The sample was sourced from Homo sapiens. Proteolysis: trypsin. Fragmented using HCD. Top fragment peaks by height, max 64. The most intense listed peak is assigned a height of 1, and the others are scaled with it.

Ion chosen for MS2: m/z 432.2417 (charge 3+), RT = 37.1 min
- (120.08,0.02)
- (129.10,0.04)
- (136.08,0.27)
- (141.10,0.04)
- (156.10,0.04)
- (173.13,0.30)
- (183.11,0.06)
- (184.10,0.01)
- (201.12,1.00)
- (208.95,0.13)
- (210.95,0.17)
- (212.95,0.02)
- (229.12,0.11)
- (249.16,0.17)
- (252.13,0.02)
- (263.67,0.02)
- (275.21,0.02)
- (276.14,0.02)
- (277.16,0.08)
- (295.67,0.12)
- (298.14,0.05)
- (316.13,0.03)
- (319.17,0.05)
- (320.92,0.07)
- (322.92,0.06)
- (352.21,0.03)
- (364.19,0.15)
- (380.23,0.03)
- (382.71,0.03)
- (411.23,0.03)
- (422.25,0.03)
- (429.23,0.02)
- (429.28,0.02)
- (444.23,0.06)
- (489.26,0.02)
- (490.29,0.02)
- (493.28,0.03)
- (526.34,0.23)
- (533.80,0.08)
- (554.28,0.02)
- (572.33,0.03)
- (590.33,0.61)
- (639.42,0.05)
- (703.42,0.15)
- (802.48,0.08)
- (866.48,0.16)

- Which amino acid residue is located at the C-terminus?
  Lysine [K].

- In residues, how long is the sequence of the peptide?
  It contains 11 residues.

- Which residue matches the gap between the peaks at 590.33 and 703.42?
  The two peaks differ by 113.09; this matches leucine or isoleucine (L/I), residue mass 113.08.

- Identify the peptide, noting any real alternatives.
  DLSLYLPAM[Oxidation]KK
Match confidence: almost certain

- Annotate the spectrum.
  275.21: y2; 422.25: y3; 493.28: y4; 590.33: y5; 295.67: y5 2+; 703.42: y6; 352.21: y6 2+; 866.48: y7; 490.29: y8 2+; 533.80: y9 2+; 229.12: b2; 129.10: y1-H2O; 429.28: y4-CH4SO; 526.34: y5-CH4SO; 263.67: y5-CH4SO 2+; 639.42: y6-CH4SO; 802.48: y7-CH4SO; 298.14: b3-H2O; 411.23: b4-H2O; 201.12: a2; 249.16: int. LY-CO; 276.14: int. M[Oxidation]K; 277.16: int. LY; 316.13: int. PAM[Oxidation]; 364.19: int. SLY; 444.23: int. PAM[Oxidation]K; 136.08: Y immonium